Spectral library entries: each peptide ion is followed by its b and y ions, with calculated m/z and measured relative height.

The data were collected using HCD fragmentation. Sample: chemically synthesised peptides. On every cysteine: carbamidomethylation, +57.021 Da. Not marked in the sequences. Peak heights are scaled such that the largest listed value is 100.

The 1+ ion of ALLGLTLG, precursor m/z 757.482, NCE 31
185.128|29.0 = b2;189.123|11.0 = y2;290.171|12.0 = y3;298.213|25.0 = b3;355.234|100.0 = b4;403.255|2.0 = y4;
468.318|23.0 = b5;569.366|28.0 = b6;573.361|6.0 = y6;682.450|3.0 = b7

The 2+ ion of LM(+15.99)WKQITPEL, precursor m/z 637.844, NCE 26
132.102|4.0 = y1;261.127|12.0 = b2;358.197|100.0 = y3;447.206|5.0 = b3;459.245|21.0 = y4;507.776|8.0 = b8^2;
572.297|10.0 = b9^2;575.301|2.0 = b4;703.360|6.0 = b5;816.444|18.0 = b6;828.483|6.0 = y7;917.491|66.0 = b7;
1014.562|21.0 = y8;1143.587|5.0 = b9;1161.597|2.0 = y9

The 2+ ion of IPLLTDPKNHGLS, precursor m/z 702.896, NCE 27
211.144|35.0 = b2;219.134|2.0 = y2;324.228|35.0 = b3;437.312|15.0 = b4;484.743|2.0 = y9^2;527.257|3.0 = y5;
538.360|4.0 = b5;541.285|5.0 = y10^2;565.322|10.0 = b10^2;593.833|30.0 = b11^2;597.828|8.0 = y11^2;646.354|100.0 = y12^2;
650.375|44.0 = b12^2;653.387|26.0 = b6;752.405|51.0 = y7;867.432|9.0 = y8;968.480|29.0 = y9;1081.564|15.0 = y10;
1129.636|3.0 = b10;1186.658|3.0 = b11;1194.648|14.0 = y11;1291.700|3.0 = y12

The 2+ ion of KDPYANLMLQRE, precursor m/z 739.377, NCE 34
148.060|4.0 = y1;244.129|52.0 = b2;304.162|16.0 = y2;341.182|4.0 = b3;432.220|21.0 = y3;504.245|6.0 = b4;
545.304|34.0 = y4;575.282|7.0 = b5;617.816|46.0 = y10^2;665.850|2.0 = b11^2;675.330|4.0 = y11^2;676.345|59.0 = y5;
689.325|2.0 = b6;789.429|34.0 = y6;802.409|2.0 = b7;903.472|62.0 = y7;933.450|2.0 = b8;974.509|91.0 = y8;
1137.572|40.0 = y9;1234.625|100.0 = y10;1349.652|16.0 = y11

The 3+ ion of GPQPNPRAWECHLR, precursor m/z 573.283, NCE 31
155.081|6.0 = b2;175.119|2.0 = y1;283.140|3.0 = b3;585.293|2.0 = y4;612.806|4.0 = y9^2;669.828|2.0 = y10^2;
718.354|100.0 = y11^2;782.383|13.0 = y12^2

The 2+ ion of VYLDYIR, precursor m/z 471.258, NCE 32
175.119|13.0 = y1;263.139|16.0 = b2;288.203|3.0 = y2;451.266|38.0 = y3;566.293|38.0 = y4;679.377|100.0 = y5;
842.441|40.0 = y6

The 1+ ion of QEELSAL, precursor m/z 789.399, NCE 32
132.102|5.0 = y1;203.139|9.0 = y2;258.108|52.0 = b2;290.171|9.0 = y3;387.151|100.0 = b3;500.235|11.0 = b4;
587.267|6.0 = b5;658.304|9.0 = b6

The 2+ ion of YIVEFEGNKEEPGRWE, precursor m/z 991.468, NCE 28
277.155|55.6 = b2;376.223|11.1 = b3;505.266|11.1 = b4;644.315|100.0 = y5;739.339|33.3 = y12^2;773.358|33.3 = y6;
803.860|44.4 = y13^2;824.902|22.2 = b14^2;853.394|88.9 = y14^2;902.400|33.3 = y7;909.936|11.1 = y15^2;917.942|22.2 = b15^2;
1030.495|11.1 = y8;1201.560|44.4 = y10;1330.602|33.3 = y11;1338.621|33.3 = b11;1477.671|22.2 = y12;1606.713|11.1 = y13

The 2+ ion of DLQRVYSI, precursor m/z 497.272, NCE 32
132.102|63.4 = y1;219.134|80.3 = y2;229.118|14.1 = b2;257.143|5.6 = b4^2;306.677|2.8 = b5^2;357.177|2.8 = b3;
382.197|2.8 = y3;513.278|59.1 = b4;612.346|60.5 = b5;637.367|31.0 = y5;765.425|100.0 = y6;775.410|74.7 = b6;
862.442|47.9 = b7

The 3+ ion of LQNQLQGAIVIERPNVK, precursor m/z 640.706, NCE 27
147.113|3.0 = y1;242.150|38.0 = b2;307.193|1.0 = y5^2;356.193|9.0 = b3;428.256|1.0 = y7^2;457.277|3.0 = y4;
477.790|3.0 = y8^2;484.251|6.0 = b4;534.332|2.0 = y9^2;569.851|1.0 = y10^2;597.336|16.0 = b5;598.362|21.0 = y11^2;
613.378|3.0 = y5;662.391|28.0 = y12^2;718.933|30.0 = y13^2;725.394|3.0 = b6;742.421|5.0 = y6;782.962|13.0 = y14^2;
839.984|100.0 = y15^2;853.453|2.0 = b8;855.505|10.0 = y7;887.502|1.0 = b16^2;904.013|4.0 = y16^2;954.573|10.0 = y8;
1067.657|5.0 = y9;1138.694|1.0 = y10;1195.716|6.0 = y11;1323.774|3.0 = y12;1436.858|2.0 = y13

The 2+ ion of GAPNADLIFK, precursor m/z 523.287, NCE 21
129.066|1.0 = b2;459.258|100.0 = y8^2;820.456|1.0 = y7;917.509|3.0 = y8

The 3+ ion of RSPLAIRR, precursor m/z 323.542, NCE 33
175.119|100.0 = y1;222.656|3.0 = y3^2;244.140|81.0 = b2;258.174|3.0 = y4^2;314.716|4.0 = y5^2;331.220|4.0 = y2;
363.243|21.0 = y6^2;397.753|4.0 = b7^2;406.759|33.0 = y7^2;444.304|4.0 = y3;454.277|20.0 = b4;515.341|7.0 = y4;
525.314|14.0 = b5;628.425|5.0 = y5;638.398|6.0 = b6

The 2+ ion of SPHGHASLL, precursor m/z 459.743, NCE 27
132.102|29.0 = y1;185.092|16.0 = b2;245.186|35.0 = y2;258.619|3.0 = b5^2;294.138|18.0 = b6^2;322.151|7.0 = b3;
332.218|3.0 = y3;337.654|100.0 = b7^2;367.701|56.0 = y7^2;379.172|2.0 = b4;394.196|44.0 = b8^2;416.227|15.0 = y8^2;
516.231|10.0 = b5;540.314|2.0 = y5;587.268|18.0 = b6;597.336|9.0 = y6;674.300|50.0 = b7;734.394|21.0 = y7;
787.385|16.0 = b8